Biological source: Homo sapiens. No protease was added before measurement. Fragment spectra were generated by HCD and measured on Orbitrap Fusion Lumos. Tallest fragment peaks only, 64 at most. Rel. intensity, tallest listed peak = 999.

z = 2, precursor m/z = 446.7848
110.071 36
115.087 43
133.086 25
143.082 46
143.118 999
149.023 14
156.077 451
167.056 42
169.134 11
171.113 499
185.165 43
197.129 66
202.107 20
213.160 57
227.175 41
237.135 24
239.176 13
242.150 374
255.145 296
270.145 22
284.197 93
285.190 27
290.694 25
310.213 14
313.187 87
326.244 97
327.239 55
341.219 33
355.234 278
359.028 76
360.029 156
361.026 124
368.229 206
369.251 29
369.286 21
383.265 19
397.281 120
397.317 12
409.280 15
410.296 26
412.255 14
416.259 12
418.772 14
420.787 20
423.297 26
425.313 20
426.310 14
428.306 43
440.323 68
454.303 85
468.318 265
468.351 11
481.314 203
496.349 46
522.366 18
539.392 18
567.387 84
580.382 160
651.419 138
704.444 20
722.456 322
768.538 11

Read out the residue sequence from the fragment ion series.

The precursor appears at m/z 446.7848 with charge 2+; its neutral mass is 891.555 Da.

The y ladder begins at 19.018 (water plus a proton) and is read from the C-terminus:
y1 156.077: +137.059 = H
y2 255.145: +99.068 = V
y3 368.229: +113.084 = L/I
y4 481.314: +113.085 = L/I
y5 580.382: +99.068 = V
y6 651.419: +71.037 = A
y7 722.456: +71.037 = A
Step from the final y ion to the whole peptide (MH+): 170.11 = a gap that may be A + V, or G + L/I (this step gives no order)

Start at 1.007 (a proton) and follow the b series from the N-terminus:
b2 171.113: +170.106 = a gap that may be A + V, or G + L/I (this step gives no order)
b3 242.150: +71.037 = A
b4 313.187: +71.037 = A
b5 412.255: +99.068 = V

What the steps support is <gap 170.106>AAVLLVH; they leave the rest open. L = Leu or Ile.

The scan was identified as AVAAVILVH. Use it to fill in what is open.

AV weighs 170.106, for the gap of 170.106.
Calculated mass 891.554 Da; observed 891.555 Da.

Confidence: confident, 99%
Interpreted peaks: 143.118: a2, 171.113: b2, 156.077: y1, 242.150: b3, 722.456: y7, 255.145: y2, 355.234: int AAVI, 368.229: y3, 481.314: y4, 580.382: y5, 651.419: y6, 397.281: int AVIL, 326.244: int VIL, 284.197: int AVI, 313.187: b4, 213.160: int VI, 143.082: int AA, 115.087: int AA-CO, 185.165: int VI-CO, 227.175: int IL, 110.071: imm. H, 341.219: int VAAV, 285.190: a4, 290.694: y5 2+, 237.135: y2-H2O, 425.313: int VILV, 412.255: b5